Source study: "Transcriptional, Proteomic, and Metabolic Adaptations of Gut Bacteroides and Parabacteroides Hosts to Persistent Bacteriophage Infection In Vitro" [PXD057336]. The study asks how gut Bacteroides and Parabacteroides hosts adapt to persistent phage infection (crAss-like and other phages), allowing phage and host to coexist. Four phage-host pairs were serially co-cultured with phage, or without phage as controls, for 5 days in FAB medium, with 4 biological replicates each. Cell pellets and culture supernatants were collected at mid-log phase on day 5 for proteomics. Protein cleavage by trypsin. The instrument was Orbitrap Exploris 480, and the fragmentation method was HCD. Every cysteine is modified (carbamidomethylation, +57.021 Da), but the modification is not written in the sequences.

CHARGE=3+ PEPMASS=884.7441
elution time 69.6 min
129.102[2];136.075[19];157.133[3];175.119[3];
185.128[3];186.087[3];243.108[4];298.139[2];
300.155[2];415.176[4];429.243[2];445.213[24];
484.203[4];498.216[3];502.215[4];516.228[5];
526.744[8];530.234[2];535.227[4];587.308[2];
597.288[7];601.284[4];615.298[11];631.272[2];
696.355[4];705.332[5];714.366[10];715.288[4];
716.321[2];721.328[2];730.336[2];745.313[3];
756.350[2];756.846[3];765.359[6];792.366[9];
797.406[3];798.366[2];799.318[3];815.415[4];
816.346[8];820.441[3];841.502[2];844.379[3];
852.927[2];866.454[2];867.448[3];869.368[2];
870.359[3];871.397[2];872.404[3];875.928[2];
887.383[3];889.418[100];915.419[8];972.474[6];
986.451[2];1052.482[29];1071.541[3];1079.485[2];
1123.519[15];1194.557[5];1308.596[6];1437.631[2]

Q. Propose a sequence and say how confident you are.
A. LADDTVVTGTNQENAAYPSGLCAER (99%)

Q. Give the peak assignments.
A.
imm Y 136.075
a2+ 157.133
y1+ 175.119
b2+ 185.128
int. NA 186.087
int. NQ 243.108
b3+ 300.155
y8++ 445.213
b5-H2O+ 498.216
b5+ 516.228
y9++ 526.744
y4+ 535.227
b6-H2O+ 597.288
b6+ 615.298
b7-H2O+ 696.355
y6+ 705.332
b7+ 714.366
y7+ 792.366
b8-H2O+ 797.406
b8+ 815.415
y8+ 889.418
y9+ 1052.482
y10+ 1123.519
y11+ 1194.557
y12+ 1308.596
y13+ 1437.631

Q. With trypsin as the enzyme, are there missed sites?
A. None were missed.